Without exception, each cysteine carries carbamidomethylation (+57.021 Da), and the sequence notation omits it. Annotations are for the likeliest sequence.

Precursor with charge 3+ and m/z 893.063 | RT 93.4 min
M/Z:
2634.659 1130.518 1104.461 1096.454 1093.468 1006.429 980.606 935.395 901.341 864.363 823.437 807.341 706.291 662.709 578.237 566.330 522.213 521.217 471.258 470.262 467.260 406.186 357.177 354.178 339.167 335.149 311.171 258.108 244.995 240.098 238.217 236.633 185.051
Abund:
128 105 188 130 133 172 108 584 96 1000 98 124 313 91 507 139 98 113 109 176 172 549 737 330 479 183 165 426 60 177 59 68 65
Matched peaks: b2-H2O+ at 240.098, b2+ at 258.108, y2+ at 335.149, b3-H2O+ at 339.167, int(PAGQ) at 354.178, b3+ at 357.177, y3+ at 406.186, int(PAGQI) at 467.260, b4+ at 470.262, y4+ at 521.217, int(PAGQIV) at 566.330, y5+ at 578.237, y6+ at 706.291, y7+ at 807.341, b8+ at 823.437, y8+ at 864.363, y9+ at 935.395, y10+ at 1006.429, y11+ at 1093.468, y21++ at 1104.461
First choice: EQVLPAGQIVNCDCSAAGTQGN(deam)ACR
Conf.: confident
Modifications: deamidation on N22
Elemental formula: C105H173N35O41S3
Share of listed intensity explained: 84%
Bonds covered: 14 of 24
Source protein: Laminin subunit alpha-5 (LAMA5, O15230)
Location: 483-507
Measured neutral mass: 2676.167 Da

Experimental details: In terms of species, the sample is from Homo sapiens. Conditions of this sample: strain: OVCAR433; material: exosomes from cell culture; health: epithelial ovarian cancer; method: Q Exactive LC-MS/MS. Protein cleavage by trypsin. Fragmentation used: HCD.